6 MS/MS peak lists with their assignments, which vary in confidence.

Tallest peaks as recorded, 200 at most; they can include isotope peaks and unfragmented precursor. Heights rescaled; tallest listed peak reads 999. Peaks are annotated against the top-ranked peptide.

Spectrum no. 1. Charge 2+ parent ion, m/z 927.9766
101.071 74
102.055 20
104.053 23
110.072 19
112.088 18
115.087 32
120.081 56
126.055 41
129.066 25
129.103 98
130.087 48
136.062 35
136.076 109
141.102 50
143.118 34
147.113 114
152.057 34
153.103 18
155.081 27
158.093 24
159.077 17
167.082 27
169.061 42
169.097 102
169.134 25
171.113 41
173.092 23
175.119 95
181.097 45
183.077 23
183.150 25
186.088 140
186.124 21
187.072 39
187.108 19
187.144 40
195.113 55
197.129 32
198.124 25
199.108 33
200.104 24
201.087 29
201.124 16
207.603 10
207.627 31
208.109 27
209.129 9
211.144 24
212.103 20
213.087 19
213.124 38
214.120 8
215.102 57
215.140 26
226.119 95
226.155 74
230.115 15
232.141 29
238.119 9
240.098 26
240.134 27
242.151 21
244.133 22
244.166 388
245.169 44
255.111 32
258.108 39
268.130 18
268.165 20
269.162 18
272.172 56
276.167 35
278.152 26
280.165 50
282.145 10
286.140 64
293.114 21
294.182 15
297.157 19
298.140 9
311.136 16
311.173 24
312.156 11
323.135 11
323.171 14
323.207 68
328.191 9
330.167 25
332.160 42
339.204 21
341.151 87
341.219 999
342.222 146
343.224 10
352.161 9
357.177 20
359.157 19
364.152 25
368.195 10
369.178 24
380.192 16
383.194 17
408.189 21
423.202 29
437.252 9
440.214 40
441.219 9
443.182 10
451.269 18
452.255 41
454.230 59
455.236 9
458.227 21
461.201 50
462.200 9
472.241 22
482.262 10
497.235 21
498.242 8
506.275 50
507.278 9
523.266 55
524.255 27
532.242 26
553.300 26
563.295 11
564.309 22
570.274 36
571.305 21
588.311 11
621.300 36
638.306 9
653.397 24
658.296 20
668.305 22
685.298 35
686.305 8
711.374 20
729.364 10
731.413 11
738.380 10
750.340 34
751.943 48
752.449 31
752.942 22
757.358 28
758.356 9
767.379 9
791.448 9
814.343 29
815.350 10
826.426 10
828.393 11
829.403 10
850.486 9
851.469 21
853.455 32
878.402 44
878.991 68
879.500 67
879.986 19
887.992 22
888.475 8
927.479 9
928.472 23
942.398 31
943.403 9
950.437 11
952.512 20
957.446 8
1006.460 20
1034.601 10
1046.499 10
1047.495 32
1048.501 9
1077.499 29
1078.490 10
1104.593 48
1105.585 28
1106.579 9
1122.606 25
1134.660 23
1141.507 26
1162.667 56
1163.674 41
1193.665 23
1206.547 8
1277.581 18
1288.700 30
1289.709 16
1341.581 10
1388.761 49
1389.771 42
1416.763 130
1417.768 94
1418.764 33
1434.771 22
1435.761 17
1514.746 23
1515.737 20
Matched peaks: 101.071 imm. Q, 112.088 imm. R-NH3, 129.103 y1-H2O, 130.087 y1-NH3, 143.118 int. VA-CO, 147.113 y1, 158.093 a2, 159.077 int. DA-CO, 169.061 b2-NH3, 171.113 int. VA, 181.097 int. PT-H2O, 183.150 int. PL-CO, 186.088 b2, 187.072 int. DA, 195.113 int. PP, 198.124 int. QP-CO, 199.108 int. PT, 211.144 int. PL, 226.119 int. QP, 226.155 y2-H2O, 242.151 int. LQ, 244.166 y2, 245.169 y2 isotope, 255.111 b3-H3PO4, 323.171 int. QPP, 323.207 y3-H2O, 339.204 int. LQP, 341.219 y3, 342.222 y3 isotope, 343.224 y3 2nd isotope, 352.161 b4-H3PO4, 451.269 y4-H2O, 452.255 y4-NH3, 553.300 y10-NH3²⁺, 564.309 b6-H3PO4, 588.311 b12-H3PO4²⁺, 653.397 y6, 751.943 y14²⁺, 752.449 y14²⁺ isotope, 791.448 b8-H3PO4, 826.426 y15-H2O²⁺, 851.469 y8-H2O, 878.991 p-H3PO4²⁺, 879.500 p-H3PO4²⁺ isotope, 1104.593 b11-H3PO4, 1193.665 y11, 1288.700 b13-H3PO4, 1289.709 b13-H3PO4 isotope, 1416.763 b14-H3PO4, 1417.768 b14-H3PO4 isotope, 1418.764 b14-H3PO4 2nd isotope, 1514.746 b14, 1515.737 b14 isotope
Shortlist: {"ANS(ph)PLVARPTDALQPPK": "98%"}
Error: -0.8 ppm
Intensity explained: 49%
Order taken from the database: A1-N2, P4-V6, A7-D11, A12-Q14

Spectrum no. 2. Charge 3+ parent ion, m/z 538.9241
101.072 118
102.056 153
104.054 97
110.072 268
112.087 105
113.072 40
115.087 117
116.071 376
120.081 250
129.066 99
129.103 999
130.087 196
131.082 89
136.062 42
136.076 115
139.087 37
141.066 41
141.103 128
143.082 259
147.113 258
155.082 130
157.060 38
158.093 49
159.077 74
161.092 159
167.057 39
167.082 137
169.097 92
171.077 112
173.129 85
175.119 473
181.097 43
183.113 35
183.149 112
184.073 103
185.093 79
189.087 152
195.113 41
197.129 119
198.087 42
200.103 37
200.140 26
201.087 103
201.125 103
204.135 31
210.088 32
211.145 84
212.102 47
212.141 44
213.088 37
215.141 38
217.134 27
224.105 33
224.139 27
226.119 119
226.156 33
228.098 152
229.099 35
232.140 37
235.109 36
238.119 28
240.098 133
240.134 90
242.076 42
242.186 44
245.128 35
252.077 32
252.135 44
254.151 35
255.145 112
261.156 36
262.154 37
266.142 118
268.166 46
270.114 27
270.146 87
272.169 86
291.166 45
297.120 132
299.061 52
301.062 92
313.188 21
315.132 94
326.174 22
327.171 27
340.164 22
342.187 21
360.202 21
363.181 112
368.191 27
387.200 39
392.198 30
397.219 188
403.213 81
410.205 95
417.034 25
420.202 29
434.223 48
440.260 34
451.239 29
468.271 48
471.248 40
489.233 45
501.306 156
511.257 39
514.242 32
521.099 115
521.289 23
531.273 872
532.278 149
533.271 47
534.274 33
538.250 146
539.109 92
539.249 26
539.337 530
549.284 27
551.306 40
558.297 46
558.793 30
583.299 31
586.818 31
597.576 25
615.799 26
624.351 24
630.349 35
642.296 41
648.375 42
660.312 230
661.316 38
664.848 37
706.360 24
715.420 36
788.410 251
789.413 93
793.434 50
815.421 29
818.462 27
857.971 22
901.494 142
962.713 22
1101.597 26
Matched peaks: 102.056 imm. E, 104.054 imm. M, 112.087 imm. R-NH3, 158.093 y1-NH3, 161.092 a2, 171.077 b2-H2O, 175.119 y1, 189.087 b2, 226.119 int. PAG, 266.142 y5²⁺, 363.181 y3, 434.223 y4, 514.242 y5-NH3, 531.273 y5, 532.278 y5 isotope, 551.306 y10²⁺, 586.818 y11²⁺, 630.349 y12²⁺, 642.296 y6-H2O, 660.312 y6, 661.316 y6 isotope, 664.848 y13-H3PO4²⁺, 788.410 y7, 789.413 y7 isotope, 901.494 y8, 1101.597 y10
Shortlist: {"STS(ph)SASLLKEPAGMR": "65%", "STSS(ph)ASLLKEPAGMR": "25%"}

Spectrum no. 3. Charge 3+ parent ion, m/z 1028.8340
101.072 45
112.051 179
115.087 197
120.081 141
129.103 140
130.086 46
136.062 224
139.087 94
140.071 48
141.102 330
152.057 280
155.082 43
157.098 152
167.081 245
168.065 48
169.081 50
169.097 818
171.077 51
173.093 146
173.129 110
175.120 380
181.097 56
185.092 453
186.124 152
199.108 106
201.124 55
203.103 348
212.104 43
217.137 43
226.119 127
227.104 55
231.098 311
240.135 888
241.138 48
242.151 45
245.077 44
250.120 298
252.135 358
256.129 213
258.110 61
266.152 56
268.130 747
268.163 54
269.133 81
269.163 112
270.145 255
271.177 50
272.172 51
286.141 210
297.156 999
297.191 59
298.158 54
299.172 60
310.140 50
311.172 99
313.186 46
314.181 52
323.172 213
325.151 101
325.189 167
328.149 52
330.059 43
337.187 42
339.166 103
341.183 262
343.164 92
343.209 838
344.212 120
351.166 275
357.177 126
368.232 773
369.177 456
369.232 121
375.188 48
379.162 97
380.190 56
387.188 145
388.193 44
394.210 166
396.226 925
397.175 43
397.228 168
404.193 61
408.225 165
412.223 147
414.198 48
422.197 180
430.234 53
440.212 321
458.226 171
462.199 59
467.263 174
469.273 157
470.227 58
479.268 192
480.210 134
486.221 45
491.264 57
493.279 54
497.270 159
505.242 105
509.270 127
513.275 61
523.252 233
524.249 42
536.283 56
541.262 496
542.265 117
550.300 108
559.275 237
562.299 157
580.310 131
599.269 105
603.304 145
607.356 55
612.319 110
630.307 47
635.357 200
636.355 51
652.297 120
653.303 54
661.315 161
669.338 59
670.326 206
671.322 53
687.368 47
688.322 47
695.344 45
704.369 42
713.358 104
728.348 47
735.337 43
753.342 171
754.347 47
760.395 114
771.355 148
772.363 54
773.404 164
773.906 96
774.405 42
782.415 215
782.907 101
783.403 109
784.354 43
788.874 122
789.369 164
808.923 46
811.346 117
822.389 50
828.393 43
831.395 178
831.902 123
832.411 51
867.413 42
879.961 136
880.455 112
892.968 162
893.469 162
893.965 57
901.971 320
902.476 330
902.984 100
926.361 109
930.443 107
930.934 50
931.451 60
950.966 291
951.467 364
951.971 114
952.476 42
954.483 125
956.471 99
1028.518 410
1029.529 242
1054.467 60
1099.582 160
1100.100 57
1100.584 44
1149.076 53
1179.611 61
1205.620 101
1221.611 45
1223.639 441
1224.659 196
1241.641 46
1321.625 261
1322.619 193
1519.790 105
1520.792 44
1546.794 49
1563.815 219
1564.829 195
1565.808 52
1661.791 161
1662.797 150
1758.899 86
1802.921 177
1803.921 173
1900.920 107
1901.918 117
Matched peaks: 175.120 y1, 203.103 a2, 231.098 b2, 240.135 int. PAA, 241.138 int. PAA isotope, 252.135 int. ATP-H2O, 268.130 int. PST-H2O, 269.133 int. PST-H2O isotope, 270.145 int. ATP, 286.141 int. PST, 297.156 int. PAAG, 298.158 int. PAAG isotope, 299.172 int. AAGV, 310.140 b3-H2O, 311.172 int. AAPA, 325.189 int. AGVP, 328.149 b3, 337.187 int. PAAP, 341.183 int. ATPA, 343.209 y3, 344.212 y3 isotope, 357.177 y7-H3PO4²⁺, 375.188 int. TTAT, 387.188 int. PSTT, 388.193 int. PSTT isotope, 396.226 int. PAAGV, 397.175 b4-H2O, 397.228 int. PAAGV isotope, 408.225 int. PAAPA, 458.226 int. PSTTA, 493.279 int. PAAGVP, 509.270 int. PAAPAT, 513.275 y5-H3PO4, 559.275 int. PSTTAT, 599.269 b6-H2O, 612.319 y12-H3PO4²⁺, 652.297 y12-H2O²⁺, 661.315 y12²⁺, 688.322 b7, 713.358 y7-H3PO4, 771.355 b8-H2O, 772.363 b8-H2O isotope, 782.415 y16-H3PO4²⁺, 789.369 b8, 811.346 y7, 822.389 y16-H2O²⁺, 828.393 y8-H3PO4, 831.395 y16²⁺, 831.902 y16²⁺ isotope, 832.411 y16²⁺ 2nd isotope, 901.971 y19-H3PO4²⁺, 902.476 y19-H3PO4²⁺ isotope, 902.984 y19-H3PO4²⁺ 2nd isotope, 926.361 y8, 950.966 y19²⁺, 951.467 y19²⁺ isotope, 951.971 y19²⁺ 2nd isotope, 952.476 y19²⁺ 3rd isotope, 956.471 y9-H3PO4, 1054.467 y9, 1099.582 y24-H3PO4²⁺, 1223.639 y12-H3PO4, 1321.625 y12, 1322.619 y12 isotope, 1563.815 y16-H3PO4, 1564.829 y16-H3PO4 isotope, 1661.791 y16, 1662.797 y16 isotope, 1802.921 y19-H3PO4, 1803.921 y19-H3PO4 isotope, 1900.920 y19, 1901.918 y19 isotope
Shortlist: {"TEPSTTATPAAGVPAAPATAPAVKDEATS(ph)PAR": "85%", "TEPSTTATPAAGVPAAPATAPAVKDEAT(ph)SPAR": "5%"}
Error: -0.3 ppm
Intensity explained: 48%
Order taken from the database: T1-E2, S4-A7, P9-V13, P14-A16, P17-A20, P21-V23, E26-S29, P30-A31

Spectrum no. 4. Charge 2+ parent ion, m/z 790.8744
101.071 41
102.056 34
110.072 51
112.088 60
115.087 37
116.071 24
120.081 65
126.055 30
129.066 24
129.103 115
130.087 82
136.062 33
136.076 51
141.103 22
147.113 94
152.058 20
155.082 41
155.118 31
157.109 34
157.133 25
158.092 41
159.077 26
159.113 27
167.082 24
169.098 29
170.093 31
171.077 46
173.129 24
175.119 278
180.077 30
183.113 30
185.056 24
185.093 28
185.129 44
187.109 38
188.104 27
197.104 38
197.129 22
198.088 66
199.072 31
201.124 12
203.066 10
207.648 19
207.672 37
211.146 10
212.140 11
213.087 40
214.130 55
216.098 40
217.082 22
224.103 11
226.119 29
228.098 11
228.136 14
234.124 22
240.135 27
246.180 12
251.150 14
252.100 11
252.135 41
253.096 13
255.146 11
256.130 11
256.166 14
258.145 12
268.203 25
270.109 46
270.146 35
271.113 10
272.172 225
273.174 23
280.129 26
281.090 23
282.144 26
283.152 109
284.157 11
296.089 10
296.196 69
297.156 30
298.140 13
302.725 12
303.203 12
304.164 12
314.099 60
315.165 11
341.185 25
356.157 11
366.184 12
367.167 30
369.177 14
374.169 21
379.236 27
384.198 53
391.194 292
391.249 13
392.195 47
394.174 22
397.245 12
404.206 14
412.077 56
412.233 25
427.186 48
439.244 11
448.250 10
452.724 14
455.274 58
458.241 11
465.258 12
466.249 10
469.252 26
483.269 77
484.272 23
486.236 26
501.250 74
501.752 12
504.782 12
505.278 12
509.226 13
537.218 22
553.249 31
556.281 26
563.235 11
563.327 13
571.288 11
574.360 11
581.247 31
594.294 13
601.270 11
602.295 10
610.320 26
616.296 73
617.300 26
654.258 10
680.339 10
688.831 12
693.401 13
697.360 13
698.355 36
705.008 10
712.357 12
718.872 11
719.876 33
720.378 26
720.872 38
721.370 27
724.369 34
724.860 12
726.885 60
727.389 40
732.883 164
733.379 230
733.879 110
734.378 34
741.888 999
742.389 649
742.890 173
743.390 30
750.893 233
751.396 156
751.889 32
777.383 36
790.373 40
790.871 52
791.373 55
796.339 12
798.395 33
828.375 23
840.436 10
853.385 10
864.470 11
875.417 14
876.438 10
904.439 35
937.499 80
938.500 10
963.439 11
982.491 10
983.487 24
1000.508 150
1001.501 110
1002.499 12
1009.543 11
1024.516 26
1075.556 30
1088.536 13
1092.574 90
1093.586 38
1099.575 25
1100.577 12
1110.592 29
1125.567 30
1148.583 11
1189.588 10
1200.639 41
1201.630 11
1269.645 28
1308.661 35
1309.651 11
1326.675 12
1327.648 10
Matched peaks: 102.056 imm. E, 112.088 imm. R-NH3, 157.109 y1-H2O, 158.092 y1-NH3, 175.119 y1, 197.104 b2-NH3, 214.130 b2, 283.152 b3-H3PO4, 284.157 b3-H3PO4 isotope, 304.164 y2, 374.169 y3-NH3, 384.198 b4-H3PO4, 391.194 y3, 392.195 y3 isotope, 483.269 b5-H3PO4, 484.272 b5-H3PO4 isotope, 553.249 a5, 563.235 b5-H2O, 581.247 b5, 610.320 int. PLGNLD, 693.401 b7-H3PO4, 741.888 p-H3PO4²⁺, 742.389 p-H3PO4²⁺ isotope, 742.890 p-H3PO4²⁺ 2nd isotope, 743.390 p-H3PO4²⁺ 3rd isotope, 790.871 p²⁺, 791.373 p²⁺ isotope, 864.470 b9-H3PO4, 982.491 y9-H2O, 983.487 y9-NH3, 1000.508 y9, 1092.574 b11-H3PO4, 1093.586 b11-H3PO4 isotope, 1099.575 y10, 1100.577 y10 isotope, 1269.645 y12-H3PO4, 1308.661 b13-H3PO4, 1326.675 y13-H3PO4
Shortlist: {"RGS(ph)TVPLGNLDSER": "85%", "none of these": "15%"}
Error: -0.8 ppm
Intensity explained: 41%
Order taken from the database: R1-G2, S3-T4, P6-D11

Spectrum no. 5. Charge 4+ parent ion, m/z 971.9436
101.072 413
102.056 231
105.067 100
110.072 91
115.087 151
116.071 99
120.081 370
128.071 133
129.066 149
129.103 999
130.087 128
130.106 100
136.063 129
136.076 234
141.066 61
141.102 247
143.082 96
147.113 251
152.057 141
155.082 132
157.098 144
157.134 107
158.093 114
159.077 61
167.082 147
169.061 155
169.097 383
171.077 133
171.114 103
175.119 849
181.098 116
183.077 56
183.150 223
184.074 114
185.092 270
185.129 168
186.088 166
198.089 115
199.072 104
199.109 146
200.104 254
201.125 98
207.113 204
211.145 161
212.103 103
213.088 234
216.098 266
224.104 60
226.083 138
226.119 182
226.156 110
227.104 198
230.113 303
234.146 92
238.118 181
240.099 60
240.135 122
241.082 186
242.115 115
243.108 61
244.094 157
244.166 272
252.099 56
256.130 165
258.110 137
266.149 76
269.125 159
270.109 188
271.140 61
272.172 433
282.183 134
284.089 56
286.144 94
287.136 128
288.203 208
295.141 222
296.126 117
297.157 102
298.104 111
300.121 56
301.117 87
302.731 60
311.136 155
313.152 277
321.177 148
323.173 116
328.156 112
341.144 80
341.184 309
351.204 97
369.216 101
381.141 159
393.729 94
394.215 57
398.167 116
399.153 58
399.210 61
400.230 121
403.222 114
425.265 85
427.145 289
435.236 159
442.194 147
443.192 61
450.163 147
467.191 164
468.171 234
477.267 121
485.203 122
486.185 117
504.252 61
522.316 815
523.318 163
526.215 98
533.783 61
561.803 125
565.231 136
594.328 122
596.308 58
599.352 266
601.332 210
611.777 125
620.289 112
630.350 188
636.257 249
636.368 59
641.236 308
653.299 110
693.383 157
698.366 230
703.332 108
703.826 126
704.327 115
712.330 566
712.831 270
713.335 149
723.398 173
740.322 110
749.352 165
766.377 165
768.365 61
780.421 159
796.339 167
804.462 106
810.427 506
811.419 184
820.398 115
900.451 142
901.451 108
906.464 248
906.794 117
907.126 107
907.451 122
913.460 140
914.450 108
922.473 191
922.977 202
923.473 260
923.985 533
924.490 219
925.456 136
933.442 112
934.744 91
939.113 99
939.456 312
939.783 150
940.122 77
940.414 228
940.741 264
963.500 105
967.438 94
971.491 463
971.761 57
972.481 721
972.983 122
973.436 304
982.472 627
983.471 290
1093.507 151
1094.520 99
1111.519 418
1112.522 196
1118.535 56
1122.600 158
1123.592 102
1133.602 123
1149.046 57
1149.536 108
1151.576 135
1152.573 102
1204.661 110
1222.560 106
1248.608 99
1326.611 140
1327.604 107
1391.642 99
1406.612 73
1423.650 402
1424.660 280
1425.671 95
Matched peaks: 101.072 a1, 102.056 imm. E, 110.072 imm. H, 158.093 a2, 169.061 b2-NH3, 175.119 y1, 186.088 b2, 200.104 int. AAG, 238.118 int. PAS-H2O, 243.108 int. AGN, 256.130 int. PAS, 269.125 b3-H2O, 270.109 b3-NH3, 282.183 int. PAL, 287.136 b3, 288.203 y2, 295.141 int. PSQ-H2O, 301.117 int. GNE, 313.152 int. PSQ, 341.144 int. NEP, 341.184 int. PDK, 369.216 int. PASL, 398.167 b4-H2O, 399.153 b4-NH3, 425.265 y3, 442.194 int. EPSQ, 485.203 b5-H3PO4, 522.316 y4, 523.318 y4 isotope, 596.308 int. PDKPAS, 611.777 y11-NH3²⁺, 620.289 y11²⁺, 636.368 y5, 653.299 b7-H3PO4, 703.332 y13-H2O²⁺, 703.826 y13-NH3²⁺, 704.327 y13-NH3²⁺ isotope, 712.330 y13²⁺, 712.831 y13²⁺ isotope, 713.335 y13²⁺ 2nd isotope, 723.398 y6, 766.377 b8-H3PO4, 810.427 y7, 925.456 y8, 933.442 y18²⁺, 967.438 p-H2O⁴⁺, 982.472 y9, 983.471 y9 isotope, 1093.507 y10-H2O, 1094.520 y10-H2O isotope, 1111.519 y10, 1112.522 y10 isotope, 1222.560 y11-NH3, 1326.611 y12, 1327.604 y12 isotope, 1406.612 y13-NH3, 1423.650 y13, 1424.660 y13 isotope, 1425.671 y13 2nd isotope
Shortlist: {"QGTES(ph)PALATSSTPDKPASLAAGNEPSQEGDSSNPHIR": "75%", "QGTESPALATSST(ph)PDKPASLAAGNEPSQEGDSSNPHIR": "5%", "none of these": "20%"}

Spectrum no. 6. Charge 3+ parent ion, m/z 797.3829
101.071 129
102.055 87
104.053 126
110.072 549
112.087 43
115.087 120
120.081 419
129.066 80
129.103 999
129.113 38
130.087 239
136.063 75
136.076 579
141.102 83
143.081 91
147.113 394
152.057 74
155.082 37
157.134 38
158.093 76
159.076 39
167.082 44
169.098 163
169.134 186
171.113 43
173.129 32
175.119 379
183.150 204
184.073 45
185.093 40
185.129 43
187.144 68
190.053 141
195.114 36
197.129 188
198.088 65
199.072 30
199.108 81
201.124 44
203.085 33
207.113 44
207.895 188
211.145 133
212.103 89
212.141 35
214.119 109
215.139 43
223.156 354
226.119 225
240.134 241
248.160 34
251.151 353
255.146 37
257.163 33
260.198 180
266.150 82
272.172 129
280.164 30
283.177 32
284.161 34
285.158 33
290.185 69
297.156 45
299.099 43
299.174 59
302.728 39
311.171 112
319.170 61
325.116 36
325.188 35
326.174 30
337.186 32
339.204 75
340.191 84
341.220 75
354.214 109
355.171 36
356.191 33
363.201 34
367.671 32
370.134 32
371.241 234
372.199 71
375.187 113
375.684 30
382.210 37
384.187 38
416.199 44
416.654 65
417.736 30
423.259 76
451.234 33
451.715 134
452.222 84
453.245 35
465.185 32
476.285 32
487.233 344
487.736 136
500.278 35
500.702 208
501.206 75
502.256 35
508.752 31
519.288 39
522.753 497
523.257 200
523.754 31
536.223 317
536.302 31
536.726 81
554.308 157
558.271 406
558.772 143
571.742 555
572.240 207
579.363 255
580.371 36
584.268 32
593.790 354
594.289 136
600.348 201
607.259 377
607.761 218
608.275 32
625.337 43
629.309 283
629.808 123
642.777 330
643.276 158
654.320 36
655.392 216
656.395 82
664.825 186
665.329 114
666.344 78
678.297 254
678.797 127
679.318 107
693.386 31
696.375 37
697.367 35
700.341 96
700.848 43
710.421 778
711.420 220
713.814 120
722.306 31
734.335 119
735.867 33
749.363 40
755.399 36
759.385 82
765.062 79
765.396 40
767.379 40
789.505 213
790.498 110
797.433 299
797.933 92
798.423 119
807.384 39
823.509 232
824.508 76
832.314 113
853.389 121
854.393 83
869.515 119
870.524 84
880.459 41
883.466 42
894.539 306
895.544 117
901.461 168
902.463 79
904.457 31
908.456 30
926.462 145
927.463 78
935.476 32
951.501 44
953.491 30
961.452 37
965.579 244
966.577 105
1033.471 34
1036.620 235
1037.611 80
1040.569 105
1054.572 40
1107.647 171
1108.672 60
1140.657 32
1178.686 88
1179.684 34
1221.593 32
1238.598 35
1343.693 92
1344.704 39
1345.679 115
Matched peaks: 101.071 a1, 102.055 imm. E, 104.053 imm. M, 112.087 imm. R-NH3, 129.103 y1-H2O, 129.113 imm. R, 130.087 y1-NH3, 136.076 imm. Y, 147.113 y1, 198.088 b2-H2O, 199.072 b2-NH3, 260.198 y2, 355.171 b3-NH3, 372.199 b3, 384.187 b7-H3PO4²⁺, 423.259 y3, 451.234 b4-H2O, 476.285 y4-H2O, 625.337 y5, 666.344 b6-H3PO4, 696.375 y6, 767.379 b7-H3PO4, 880.459 b8-H3PO4, 908.456 y8-H2O, 926.462 y8, 927.463 y8 isotope, 935.476 b18-H3PO4²⁺, 951.501 b9-H3PO4, 961.452 y17²⁺, 1054.572 y9, 1238.598 b12-H3PO4
Shortlist: {"QSRPQS(ph)TIASAEKETAMAYIK": "35%", "QSRPQST(ph)IASAEKETAMAYIK": "35%", "QSRPQSTIAS(ph)AEKETAMAYIK": "15%", "none of these": "15%"}

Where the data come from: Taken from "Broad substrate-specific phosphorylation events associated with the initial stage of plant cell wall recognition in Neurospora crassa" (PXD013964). The sample is from Neurospora crassa. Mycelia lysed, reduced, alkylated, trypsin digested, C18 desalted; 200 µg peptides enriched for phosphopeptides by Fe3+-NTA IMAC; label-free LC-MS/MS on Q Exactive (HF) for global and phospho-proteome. Peptides were produced with trypsin as the protease.